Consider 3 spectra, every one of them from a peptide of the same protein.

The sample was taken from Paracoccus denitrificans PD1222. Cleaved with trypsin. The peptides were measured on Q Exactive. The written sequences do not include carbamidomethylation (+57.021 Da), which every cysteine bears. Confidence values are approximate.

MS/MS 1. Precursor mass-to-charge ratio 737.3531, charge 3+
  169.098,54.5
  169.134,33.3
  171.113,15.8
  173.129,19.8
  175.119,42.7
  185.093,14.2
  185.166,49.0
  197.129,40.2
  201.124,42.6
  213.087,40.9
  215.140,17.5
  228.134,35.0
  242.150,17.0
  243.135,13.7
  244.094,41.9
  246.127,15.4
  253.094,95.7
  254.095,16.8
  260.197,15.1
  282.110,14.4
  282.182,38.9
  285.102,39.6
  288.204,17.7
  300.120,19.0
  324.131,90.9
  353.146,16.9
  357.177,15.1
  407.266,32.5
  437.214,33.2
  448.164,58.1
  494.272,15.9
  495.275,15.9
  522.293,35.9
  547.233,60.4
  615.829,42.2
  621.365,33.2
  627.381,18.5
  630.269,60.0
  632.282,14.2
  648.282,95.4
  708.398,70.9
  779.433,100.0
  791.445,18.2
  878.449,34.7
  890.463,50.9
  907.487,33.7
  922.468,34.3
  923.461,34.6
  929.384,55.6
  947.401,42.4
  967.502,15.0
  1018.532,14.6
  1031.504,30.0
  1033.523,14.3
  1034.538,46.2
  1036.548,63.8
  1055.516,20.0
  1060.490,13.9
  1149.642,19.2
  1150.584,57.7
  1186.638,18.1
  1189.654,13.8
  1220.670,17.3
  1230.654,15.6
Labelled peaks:
173.129 → int VT-CO
185.093 → int PD-CO
201.124 → int VT
213.087 → int PD
228.134 → int LN
244.094 → int NE
260.197 → y2
282.110 → int PDS-H2O
285.102 → b2
300.120 → int PDS
357.177 → int LNE
407.266 → y3
448.164 → b3
522.293 → y4
547.233 → b4
621.365 → y5
630.269 → b5-H2O
648.282 → b5
708.398 → y6
779.433 → y7
890.463 → y8-NH3
907.487 → y8
929.384 → b8-H2O
947.401 → b8
1018.532 → y9-H2O
1036.548 → y9
1060.490 → b9
1150.584 → y10
Candidates:
#1 M[Oxidation]HYVTPDSLNEQASVDFLK [99%]

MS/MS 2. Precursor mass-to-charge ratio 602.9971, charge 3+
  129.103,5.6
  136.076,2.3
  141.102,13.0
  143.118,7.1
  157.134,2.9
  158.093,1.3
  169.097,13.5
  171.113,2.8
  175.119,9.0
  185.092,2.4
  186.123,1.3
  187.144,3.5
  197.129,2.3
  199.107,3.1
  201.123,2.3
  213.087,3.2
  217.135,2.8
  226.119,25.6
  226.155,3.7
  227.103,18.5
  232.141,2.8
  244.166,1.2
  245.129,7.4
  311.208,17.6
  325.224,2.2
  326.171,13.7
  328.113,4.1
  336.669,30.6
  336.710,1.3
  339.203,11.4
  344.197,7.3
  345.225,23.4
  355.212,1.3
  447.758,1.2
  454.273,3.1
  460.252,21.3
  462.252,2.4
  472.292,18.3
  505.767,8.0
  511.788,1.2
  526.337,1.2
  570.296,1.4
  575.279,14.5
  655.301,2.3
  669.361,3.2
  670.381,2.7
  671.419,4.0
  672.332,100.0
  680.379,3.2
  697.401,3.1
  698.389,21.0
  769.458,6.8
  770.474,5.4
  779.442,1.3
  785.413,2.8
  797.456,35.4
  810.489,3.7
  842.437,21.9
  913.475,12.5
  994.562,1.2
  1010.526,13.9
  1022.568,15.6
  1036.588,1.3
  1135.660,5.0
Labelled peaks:
141.102 → int PA-CO
143.118 → int GL-CO
158.093 → y1-NH3
169.097 → int PA
171.113 → int GL
175.119 → y1
185.092 → int PD-CO
197.129 → int VP
199.107 → int PE-CO
213.087 → int PD
217.135 → int PF-CO
226.119 → int PAG
226.155 → b2
227.103 → int PE
232.141 → y2
245.129 → int PF
326.171 → int VPE
328.113 → int PDD
336.669 → y6^2+
339.203 → int PAGL
344.197 → int PFV
345.225 → y3
355.212 → b3-H2O
447.758 → b8^2+
460.252 → y4
472.292 → b4
505.767 → y10^2+
511.788 → b10^2+
570.296 → int PFVPE
575.279 → y5
655.301 → y6-NH3
669.361 → int PFVPEV
672.332 → y6
680.379 → b6-H2O
698.389 → b6
769.458 → a7
779.442 → b7-H2O
785.413 → y7
797.456 → b7
842.437 → y8
913.475 → y9
1010.526 → y10
1022.568 → b10
1135.660 → b11
Candidates:
#1 KPFVPEVPAGLPDDLGR [99%]

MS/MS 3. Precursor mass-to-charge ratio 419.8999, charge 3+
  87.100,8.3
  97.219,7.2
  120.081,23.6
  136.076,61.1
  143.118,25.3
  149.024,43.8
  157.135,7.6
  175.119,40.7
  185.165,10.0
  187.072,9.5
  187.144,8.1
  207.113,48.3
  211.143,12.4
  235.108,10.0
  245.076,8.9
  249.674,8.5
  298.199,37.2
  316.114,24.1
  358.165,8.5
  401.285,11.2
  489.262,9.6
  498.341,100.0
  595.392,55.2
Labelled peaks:
136.076 → immonium Y
175.119 → y1
187.072 → int AD
207.113 → a2
211.143 → int LP
235.108 → b2
245.076 → int DE
249.674 → y4^2+
298.199 → y5^2+
316.114 → int ADE
401.285 → y3
498.341 → y4
595.392 → y5
Candidates:
#1 AYADELPPLLR [99%]

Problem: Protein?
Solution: Formyl transferase N-terminal domain-containing protein (Pden_0090, A1AY63).

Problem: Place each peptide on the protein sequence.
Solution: KPFVPEVPAGLPDDLGR (35-51), MHYVTPDSLNEQASVDFLK (79-97), AYADELPPLLR (194-204).

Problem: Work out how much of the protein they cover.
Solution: 47 out of 266 residues (18%).